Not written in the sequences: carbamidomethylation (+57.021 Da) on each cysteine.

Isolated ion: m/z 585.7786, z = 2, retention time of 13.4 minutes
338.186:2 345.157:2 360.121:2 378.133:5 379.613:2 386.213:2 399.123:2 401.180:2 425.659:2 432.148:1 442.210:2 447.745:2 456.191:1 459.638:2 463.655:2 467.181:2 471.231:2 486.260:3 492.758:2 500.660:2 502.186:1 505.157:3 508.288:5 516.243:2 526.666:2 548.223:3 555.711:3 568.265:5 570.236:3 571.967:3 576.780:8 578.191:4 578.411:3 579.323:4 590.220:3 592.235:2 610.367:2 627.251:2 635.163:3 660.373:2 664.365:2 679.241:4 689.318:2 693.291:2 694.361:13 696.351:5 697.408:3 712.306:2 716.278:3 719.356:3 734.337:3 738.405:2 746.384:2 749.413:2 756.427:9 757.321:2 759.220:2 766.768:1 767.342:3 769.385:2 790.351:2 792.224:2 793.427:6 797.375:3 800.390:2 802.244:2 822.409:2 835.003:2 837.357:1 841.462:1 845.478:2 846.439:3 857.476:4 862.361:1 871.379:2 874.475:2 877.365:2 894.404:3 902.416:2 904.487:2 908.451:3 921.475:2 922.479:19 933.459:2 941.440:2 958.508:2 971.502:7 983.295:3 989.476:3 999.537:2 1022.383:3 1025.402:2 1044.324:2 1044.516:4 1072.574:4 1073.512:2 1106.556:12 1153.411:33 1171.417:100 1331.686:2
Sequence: TM(ox)Q(deam)VDAAVYR [0.99]
Chemical formula: C49H79N13O18S
Theoretical neutral mass: 1169.5387 Da
Error: +3.4 ppm
Share of listed intensity explained: 17%
Cleavages seen: 6 of 9
Observed mass: 1169.543 Da
Order not fixed by the main ion series: T1-M2, A7-V8, Y9-R10
Ions assigned: 338.186: y2, 360.121: b3-18, 378.133: b3, 508.288: y4, 576.780: p-18^2, 579.323: y5, 592.235: b5, 694.361: y6, 716.278: b7-18, 769.385: b8-64, 793.427: y7, 922.479: y8

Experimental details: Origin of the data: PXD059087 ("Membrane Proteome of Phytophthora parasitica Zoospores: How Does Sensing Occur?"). The sample was obtained from Phytophthora nicotianae. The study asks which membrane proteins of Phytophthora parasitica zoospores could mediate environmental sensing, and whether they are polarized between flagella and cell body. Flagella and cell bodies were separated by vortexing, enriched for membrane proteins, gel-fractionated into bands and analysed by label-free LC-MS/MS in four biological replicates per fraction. Recorded for this sample: material: zoospore flagella membrane fraction; time: zoospore stage; medium: V8 liquid medium, then 2% water agar for 7 days, zoospores released in water; extract: membrane-enriched (Mem-PER), SDS-PAGE gel band in-gel tryptic digest. Digestion enzyme: trypsin. Instrument | timsTOF Pro.